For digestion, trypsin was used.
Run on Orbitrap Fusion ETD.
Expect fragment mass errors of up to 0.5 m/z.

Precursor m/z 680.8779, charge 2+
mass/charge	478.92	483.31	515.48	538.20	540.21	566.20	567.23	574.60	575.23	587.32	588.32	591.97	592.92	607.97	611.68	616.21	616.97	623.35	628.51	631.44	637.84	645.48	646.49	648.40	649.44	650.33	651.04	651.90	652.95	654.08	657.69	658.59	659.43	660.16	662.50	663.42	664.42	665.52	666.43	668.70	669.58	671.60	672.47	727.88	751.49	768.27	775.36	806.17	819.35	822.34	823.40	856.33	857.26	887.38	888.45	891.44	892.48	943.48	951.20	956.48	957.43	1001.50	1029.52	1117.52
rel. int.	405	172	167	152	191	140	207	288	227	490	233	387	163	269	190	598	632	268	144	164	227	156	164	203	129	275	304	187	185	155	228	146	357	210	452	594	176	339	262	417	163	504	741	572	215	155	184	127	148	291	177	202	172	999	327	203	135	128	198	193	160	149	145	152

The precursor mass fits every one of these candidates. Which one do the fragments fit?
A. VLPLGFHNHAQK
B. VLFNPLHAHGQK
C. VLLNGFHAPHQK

VLFNPLHAHGQK, choice B. Looking at matched b and y ions, we get 4 for A, 9 for B and 3 for C.

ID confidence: 0.99
Peak labels: {"y5": 540.21, "y8 +PLH": 887.38, "y9 +N": 1001.50, "y11^2 +LF": 631.44, "b9": 1029.52, "precursor-H2O^2": 671.60, "y8 M+1": 888.45}